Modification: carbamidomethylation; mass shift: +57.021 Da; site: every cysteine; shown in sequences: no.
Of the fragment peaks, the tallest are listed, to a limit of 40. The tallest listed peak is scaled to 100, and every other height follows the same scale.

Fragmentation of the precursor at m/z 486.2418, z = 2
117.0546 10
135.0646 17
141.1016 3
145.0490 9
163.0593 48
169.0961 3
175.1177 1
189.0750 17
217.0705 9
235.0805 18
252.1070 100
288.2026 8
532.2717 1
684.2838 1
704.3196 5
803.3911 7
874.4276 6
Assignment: PAAAEEDIR, high
Mods: none | Chemical formula: C40H66N12O16 | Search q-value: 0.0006 | Termini: one end was not made by the enzyme
Interpreted peaks: 288.2026 (y(2)+) | 803.3911 (y(7)+) | 874.4276 (y(8)+) | 169.0961 (b(2)+) | 141.1016 (a(2)+) | 532.2717 (y(4)+) | 175.1177 (y(1)+) | 684.2838 (b(7)+)

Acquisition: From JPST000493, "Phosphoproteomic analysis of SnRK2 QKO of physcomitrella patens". Digestion: trypsin. Tandem mass spectra were obtained on TripleTOF 5600.